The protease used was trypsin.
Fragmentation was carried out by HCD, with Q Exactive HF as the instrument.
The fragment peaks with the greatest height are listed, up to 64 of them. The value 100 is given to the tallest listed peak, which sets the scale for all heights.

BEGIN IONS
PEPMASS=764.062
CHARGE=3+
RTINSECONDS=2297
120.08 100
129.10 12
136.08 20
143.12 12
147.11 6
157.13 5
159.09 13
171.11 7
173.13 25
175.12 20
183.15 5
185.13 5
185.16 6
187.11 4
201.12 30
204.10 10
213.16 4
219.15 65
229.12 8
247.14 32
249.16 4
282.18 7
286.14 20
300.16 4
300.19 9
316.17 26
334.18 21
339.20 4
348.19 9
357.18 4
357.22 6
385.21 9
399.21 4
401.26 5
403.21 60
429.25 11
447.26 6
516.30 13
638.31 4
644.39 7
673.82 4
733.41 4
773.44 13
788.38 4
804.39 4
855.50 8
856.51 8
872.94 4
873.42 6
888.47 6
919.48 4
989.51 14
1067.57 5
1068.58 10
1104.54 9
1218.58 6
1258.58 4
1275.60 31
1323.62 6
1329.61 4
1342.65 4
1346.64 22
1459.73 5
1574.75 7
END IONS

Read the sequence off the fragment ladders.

Precursor at m/z 764.062 and 3+, hence neutral mass 2289.164 Da.

y series, C-terminal residue first, counted from water plus a proton (19.018):
y1 175.12: +156.10 = R
y3 403.21: +228.09 = a gap that may be M + P, or N + N (this step gives no order)
y4 516.30: +113.09 = L/I
y5 644.39: +128.09 = K
y6 773.44: +129.05 = E
y7 888.47: +115.03 = D
y8 989.51: +101.04 = T
y9 1104.54: +115.03 = D
y10 1218.58: +114.04 = N
y11 1275.60: +57.02 = G
y12 1346.64: +71.04 = A
y13 1459.73: +113.09 = L/I
y14 1574.75: +115.02 = D
The last y ion falls 715.42 short of MH+, which corresponds to a gap, left open

b ladder, read from the N-terminal end, beginning with a proton (1.007):
b2 247.14: +246.13 = a gap that may be F + V (this step gives no order)
b3 334.18: +87.04 = S
b4 447.26: +113.08 = L/I

The complement of y 1574.75 lies 269.17 from b 447.26: a gap that may be L/I + R (this step gives no order)

Reading, N- to C-terminus: [gap 246.13]SL[gap 269.17]DLAGNDTDEKL[gap 228.09]R (unresolved stretches are given as masses). Read L as L or I.

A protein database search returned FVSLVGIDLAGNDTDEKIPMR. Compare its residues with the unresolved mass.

246.13 Da is FV, whose residues add up to 246.137.
269.17 Da is VGI, whose residues add up to 269.174.
228.09 Da is PM, whose residues add up to 228.093.
Peptide mass: 2289.167 Da (calculated).

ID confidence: 99%
Ion assignments:
* 175.12 = y1 +R
* 403.21 = y3 +PM
* 516.30 = y4 +I
* 644.39 = y5 +K
* 773.44 = y6 +E
* 888.47 = y7 +D
* 989.51 = y8 +T
* 1104.54 = y9 +D
* 1218.58 = y10 +N
* 1275.60 = y11 +G
* 638.31 = y11(2+)
* 1346.64 = y12 +A
* 673.82 = y12(2+)
* 1459.73 = y13 +L
* 1574.75 = y14 +D
* 872.94 = y16(2+) +GI
* 247.14 = b2 +FV
* 334.18 = b3 +S
* 447.26 = b4 +L
* 1258.58 = y11-NH3
* 1329.61 = y12-NH3
* 316.17 = b3-H2O
* 429.25 = b4-H2O
* 219.15 = a2
* 143.12 = internal GI-CO
* 157.13 = internal LA-CO
* 171.11 = internal GI
* 173.13 = internal SL-CO
* 185.13 = internal LA
* 185.16 = internal LV-CO
* 187.11 = internal VS
* 201.12 = internal SL
* 213.16 = internal LV
* 229.12 = internal ID
* 282.18 = internal VSL-H2O
* 286.14 = internal GID
* 300.16 = internal DLA
* 300.19 = internal VSL
* 357.18 = internal DLAG
* 357.22 = internal SLVG
* 385.21 = internal VGID
* 120.08 = immonium F